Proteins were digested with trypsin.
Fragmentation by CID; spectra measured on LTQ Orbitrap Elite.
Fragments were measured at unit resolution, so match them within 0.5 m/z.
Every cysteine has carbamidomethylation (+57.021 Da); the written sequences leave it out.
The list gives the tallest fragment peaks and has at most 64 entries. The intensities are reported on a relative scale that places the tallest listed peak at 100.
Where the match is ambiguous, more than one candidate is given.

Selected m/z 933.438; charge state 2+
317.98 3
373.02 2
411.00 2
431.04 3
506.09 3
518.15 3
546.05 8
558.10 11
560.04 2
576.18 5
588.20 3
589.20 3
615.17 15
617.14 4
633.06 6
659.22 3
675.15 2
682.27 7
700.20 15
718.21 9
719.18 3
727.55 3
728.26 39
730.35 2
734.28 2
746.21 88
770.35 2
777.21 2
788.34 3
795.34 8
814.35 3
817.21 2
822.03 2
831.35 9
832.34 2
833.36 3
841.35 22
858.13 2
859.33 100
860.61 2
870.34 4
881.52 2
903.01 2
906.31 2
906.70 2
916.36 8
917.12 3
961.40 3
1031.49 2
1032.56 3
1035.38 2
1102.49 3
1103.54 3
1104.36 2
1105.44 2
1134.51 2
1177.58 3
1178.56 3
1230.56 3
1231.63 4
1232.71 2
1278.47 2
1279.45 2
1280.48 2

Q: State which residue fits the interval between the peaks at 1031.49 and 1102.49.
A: The residue mass of alanine (A) is 71.04, which matches the gap of 71.00.

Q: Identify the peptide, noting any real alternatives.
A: EEDYVQAAQLMGASTPR [0.99]

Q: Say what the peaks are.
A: 746.21 -> b6-H2O | 588.20 -> y6 | 1102.49 -> y11 | 814.35 -> y8-H2O | 1230.56 -> y12 | 373.02 -> y3 | 1031.49 -> y10

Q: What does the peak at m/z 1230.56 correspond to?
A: Ion: y12. m/z: 1230.56. Corresponds to the last 12 residues (QAAQLMGASTPR), charge 1+.

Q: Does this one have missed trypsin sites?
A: No.

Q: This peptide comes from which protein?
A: ABC transporter permease subunit (GR204_02905, A0A6P0AZG2, Rhizobium leguminosarum), residues 281 to 297 (other genes whose proteins hold it: 18).